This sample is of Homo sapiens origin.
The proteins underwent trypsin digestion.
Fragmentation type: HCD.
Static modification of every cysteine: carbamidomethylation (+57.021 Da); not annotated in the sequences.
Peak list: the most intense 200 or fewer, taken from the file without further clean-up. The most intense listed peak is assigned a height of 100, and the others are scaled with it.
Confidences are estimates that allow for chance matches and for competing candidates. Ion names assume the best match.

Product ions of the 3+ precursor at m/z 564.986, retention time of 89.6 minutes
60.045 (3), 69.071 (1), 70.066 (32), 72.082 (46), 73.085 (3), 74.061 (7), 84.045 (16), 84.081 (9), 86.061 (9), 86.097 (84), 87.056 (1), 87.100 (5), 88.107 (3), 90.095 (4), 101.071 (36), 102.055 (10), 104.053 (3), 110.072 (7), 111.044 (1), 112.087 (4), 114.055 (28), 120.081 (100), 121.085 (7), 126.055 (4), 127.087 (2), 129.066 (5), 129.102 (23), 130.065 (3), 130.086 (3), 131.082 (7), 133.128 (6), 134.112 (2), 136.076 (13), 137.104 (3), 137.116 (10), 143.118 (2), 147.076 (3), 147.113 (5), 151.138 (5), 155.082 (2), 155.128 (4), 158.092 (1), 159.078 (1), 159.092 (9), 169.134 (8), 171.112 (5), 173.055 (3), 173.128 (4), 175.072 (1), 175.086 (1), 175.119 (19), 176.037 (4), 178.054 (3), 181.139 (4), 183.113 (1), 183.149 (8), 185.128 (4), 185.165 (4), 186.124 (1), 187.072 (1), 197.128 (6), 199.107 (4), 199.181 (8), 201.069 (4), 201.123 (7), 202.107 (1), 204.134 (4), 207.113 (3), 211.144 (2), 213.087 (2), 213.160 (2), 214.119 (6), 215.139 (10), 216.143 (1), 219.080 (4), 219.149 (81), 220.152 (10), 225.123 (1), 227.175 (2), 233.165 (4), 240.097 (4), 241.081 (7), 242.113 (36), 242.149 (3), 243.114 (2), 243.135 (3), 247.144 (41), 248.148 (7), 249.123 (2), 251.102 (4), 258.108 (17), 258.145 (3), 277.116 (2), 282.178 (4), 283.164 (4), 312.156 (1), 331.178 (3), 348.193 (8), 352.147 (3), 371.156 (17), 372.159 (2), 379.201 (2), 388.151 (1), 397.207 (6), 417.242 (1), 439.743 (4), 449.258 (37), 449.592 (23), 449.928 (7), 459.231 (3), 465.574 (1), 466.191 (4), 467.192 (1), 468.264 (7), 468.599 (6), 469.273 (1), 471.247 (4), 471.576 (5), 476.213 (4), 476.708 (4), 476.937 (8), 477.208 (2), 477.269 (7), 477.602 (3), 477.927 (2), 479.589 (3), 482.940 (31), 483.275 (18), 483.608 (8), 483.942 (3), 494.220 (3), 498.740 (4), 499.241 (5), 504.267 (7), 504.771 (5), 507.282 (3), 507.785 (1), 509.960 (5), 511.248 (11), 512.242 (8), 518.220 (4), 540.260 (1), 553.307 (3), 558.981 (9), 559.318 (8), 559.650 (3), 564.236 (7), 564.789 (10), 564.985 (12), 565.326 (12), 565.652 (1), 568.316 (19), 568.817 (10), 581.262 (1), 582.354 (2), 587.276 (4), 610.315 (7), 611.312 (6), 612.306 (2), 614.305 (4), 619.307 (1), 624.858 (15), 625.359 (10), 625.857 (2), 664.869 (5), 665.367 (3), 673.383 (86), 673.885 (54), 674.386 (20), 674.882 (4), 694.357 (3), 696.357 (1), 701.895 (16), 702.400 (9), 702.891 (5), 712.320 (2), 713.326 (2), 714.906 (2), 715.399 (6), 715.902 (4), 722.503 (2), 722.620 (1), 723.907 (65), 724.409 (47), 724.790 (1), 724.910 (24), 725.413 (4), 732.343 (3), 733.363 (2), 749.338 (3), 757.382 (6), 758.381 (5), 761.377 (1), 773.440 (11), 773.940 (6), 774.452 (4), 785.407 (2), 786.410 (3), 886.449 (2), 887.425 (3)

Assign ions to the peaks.
- y(1)+, 175.119
- y(4)++, 283.164
- y(5)+, 694.357
- y(7)++, 439.743
- y(8)++, 504.267
- y(9)++, 568.316
- y(10)++, 624.858
- y(11)++, 673.383
- y(11)+++, 449.258
- y(12)++, 723.907
- y(12)+++, 482.940
- y(13)++, 773.440
- b(2)+, 247.144
- b(3)+, 348.193
- y(1)-NH3+, 158.092
- y(11)-NH3++, 664.869
- y(12)-H2O++, 714.906
- y(12)-NH3++, 715.399
- a(2)+, 219.149
- precursor-H2O+++, 558.981
- precursor+++, 564.985
- int TP-CO, 171.112
- int VT-CO, 173.128
- int VT-H2O, 183.113
- int PL-CO, 183.149
- int AL, 185.128
- int TP, 199.107
- int VT, 201.123
- int PL, 211.144
- int LE-CO, 215.139
- int LE-H2O, 225.123
- int LE, 243.135
- int KE, 258.145
- imm P, 70.066
- imm V, 72.082
- imm T, 74.061
- imm E-H2O, 84.045
- imm K-NH3, 84.081
- imm L/I, 86.097
- imm E, 102.055
- imm R-NH3, 112.087
- imm F, 120.081
- imm Y, 136.076
- imm V isotope, 73.085
- imm L/I isotope, 87.100
- imm F isotope, 121.085
- int LE-CO isotope, 216.143
- a(2)+ isotope, 220.152
- b(2)+ isotope, 248.148
- y(11)+++ isotope, 449.592
- y(11)+++ 2nd isotope, 449.928
- y(12)+++ isotope, 483.275
- y(12)+++ 2nd isotope, 483.608
- y(12)+++ 3rd isotope, 483.942
- y(8)++ isotope, 504.771
- precursor-H2O+++ isotope, 559.318
- precursor-H2O+++ 2nd isotope, 559.650
- y(9)++ isotope, 568.817
- y(10)++ isotope, 625.359
- y(10)++ 2nd isotope, 625.857
- y(11)-NH3++ isotope, 665.367
- y(11)++ isotope, 673.885
- y(11)++ 2nd isotope, 674.386
- y(11)++ 3rd isotope, 674.882
- y(12)-NH3++ isotope, 715.902
- y(12)++ isotope, 724.409
- y(12)++ 2nd isotope, 724.910
- y(12)++ 3rd isotope, 725.413
- y(13)++ isotope, 773.940

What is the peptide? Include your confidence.
FVTPLKEALEAYRR 0.99